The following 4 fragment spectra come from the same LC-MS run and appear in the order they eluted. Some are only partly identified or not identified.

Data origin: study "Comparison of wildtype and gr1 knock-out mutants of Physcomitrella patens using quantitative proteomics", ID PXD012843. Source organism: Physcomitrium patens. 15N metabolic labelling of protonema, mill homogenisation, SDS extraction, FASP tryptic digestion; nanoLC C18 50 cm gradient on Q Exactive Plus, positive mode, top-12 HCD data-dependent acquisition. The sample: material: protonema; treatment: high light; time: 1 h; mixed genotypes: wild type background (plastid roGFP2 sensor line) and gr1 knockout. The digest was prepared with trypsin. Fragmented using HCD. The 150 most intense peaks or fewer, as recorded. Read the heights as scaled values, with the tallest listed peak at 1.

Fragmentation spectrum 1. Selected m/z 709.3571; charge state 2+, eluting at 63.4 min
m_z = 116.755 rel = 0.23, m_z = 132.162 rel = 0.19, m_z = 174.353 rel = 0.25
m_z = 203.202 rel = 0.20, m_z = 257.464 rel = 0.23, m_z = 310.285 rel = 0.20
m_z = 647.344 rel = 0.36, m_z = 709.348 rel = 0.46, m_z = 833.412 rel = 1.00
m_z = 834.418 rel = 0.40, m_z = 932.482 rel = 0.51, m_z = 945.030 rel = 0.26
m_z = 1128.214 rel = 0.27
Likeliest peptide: IGGQEVGEGSVQTR as its M+1 isotope
Probability correct: 0.60
Observed mass: 1416.700 Da (M+1 peak)
Matched peaks:
647.344: y6
833.412: y8
932.482: y9
834.418: y8 M+1

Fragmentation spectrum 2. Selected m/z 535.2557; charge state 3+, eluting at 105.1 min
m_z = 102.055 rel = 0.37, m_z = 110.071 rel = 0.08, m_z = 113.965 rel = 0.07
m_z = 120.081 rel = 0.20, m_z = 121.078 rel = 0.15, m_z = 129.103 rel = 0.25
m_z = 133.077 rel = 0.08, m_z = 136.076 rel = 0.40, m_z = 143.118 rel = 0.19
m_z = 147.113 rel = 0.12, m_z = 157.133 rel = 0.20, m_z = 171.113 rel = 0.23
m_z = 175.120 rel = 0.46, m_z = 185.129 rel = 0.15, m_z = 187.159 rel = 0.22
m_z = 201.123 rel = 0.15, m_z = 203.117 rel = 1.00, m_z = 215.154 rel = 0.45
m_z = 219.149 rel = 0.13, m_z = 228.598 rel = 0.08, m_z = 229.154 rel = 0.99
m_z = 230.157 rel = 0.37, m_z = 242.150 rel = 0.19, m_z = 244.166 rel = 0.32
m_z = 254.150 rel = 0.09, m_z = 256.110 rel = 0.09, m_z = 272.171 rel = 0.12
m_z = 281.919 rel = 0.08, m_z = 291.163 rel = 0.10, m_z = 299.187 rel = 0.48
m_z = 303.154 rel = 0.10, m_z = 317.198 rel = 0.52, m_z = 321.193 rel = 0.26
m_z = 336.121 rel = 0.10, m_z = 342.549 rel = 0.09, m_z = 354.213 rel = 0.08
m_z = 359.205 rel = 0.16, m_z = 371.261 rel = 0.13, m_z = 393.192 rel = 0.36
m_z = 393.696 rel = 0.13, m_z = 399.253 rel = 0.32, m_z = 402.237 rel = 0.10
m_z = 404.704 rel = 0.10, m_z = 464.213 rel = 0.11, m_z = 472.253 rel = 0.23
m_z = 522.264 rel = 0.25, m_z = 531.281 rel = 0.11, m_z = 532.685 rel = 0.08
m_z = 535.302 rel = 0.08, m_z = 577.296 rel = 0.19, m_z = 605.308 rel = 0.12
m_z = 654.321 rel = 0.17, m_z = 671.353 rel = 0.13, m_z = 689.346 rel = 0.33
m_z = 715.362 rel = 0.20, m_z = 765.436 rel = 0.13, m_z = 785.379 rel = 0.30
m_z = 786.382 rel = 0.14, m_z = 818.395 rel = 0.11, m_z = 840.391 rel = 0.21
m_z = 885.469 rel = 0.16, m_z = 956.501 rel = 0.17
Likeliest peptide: KGYDIIEDM[+15.9949]YSPR as its M+1 isotope
Probability correct: 0.90
Observed mass: 1602.745 Da (M+1 peak)
Matched peaks:
175.120: y1
272.171: y2
359.205: y3
522.264: y4
464.213: b4
577.296: b5
321.193: a3
102.055: immonium E
136.076: immonium Y

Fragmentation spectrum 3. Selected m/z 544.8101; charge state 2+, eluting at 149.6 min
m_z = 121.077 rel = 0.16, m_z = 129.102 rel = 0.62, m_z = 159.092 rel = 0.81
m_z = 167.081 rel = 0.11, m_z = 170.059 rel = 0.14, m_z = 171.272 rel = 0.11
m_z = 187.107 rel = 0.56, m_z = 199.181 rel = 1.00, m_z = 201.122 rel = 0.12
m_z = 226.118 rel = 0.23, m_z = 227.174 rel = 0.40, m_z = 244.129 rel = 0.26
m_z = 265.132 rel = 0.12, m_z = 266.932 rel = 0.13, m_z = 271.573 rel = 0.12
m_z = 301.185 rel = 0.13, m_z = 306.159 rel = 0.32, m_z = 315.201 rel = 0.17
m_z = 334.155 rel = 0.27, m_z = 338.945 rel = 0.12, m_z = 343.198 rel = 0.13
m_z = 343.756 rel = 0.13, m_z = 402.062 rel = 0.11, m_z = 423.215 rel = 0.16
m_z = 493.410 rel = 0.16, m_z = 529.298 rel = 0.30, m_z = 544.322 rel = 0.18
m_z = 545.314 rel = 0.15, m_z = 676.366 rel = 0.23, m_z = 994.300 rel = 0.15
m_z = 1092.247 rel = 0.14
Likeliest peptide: LIWFVDKPA
Probability correct: 0.99
Observed mass: 1087.606 Da
Matched peaks:
187.107: y2
315.201: y3
529.298: y5
676.366: y6
227.174: b2
423.215: y7-NH3 2+
199.181: a2
244.129: internal DK
306.159: internal WF-CO
334.155: internal WF
343.198: internal VDK
159.092: immonium W

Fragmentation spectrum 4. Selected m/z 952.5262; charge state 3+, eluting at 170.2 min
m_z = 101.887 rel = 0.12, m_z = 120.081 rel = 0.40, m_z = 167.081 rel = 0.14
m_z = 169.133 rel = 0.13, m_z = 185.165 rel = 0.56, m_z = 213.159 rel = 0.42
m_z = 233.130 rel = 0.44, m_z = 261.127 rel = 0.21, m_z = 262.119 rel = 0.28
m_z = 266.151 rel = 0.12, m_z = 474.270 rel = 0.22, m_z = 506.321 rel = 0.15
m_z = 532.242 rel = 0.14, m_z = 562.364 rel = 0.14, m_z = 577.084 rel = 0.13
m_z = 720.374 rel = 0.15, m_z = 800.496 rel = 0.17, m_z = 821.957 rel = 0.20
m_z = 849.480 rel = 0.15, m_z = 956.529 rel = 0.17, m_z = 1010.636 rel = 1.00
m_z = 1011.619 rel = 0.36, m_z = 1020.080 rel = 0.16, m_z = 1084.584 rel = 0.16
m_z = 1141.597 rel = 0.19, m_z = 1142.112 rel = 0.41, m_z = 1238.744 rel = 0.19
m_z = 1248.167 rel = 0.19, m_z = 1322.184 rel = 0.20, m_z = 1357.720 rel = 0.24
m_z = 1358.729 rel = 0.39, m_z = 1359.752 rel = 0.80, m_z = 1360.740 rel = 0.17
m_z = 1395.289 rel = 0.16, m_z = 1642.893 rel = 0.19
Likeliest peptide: VLFNVNEQLTTEDIDIPLTTVRPVK as its M+1 isotope
Probability correct: 0.85
Observed mass: 2854.557 Da (M+1 peak)
Matched peaks:
800.496: y7
1010.636: y9
562.364: y10 2+
1238.744: y11
1020.080: y18 2+
1084.584: y19 2+
1248.167: y22 2+
213.159: b2
474.270: b4
185.165: a2
262.119: internal FN
120.081: immonium F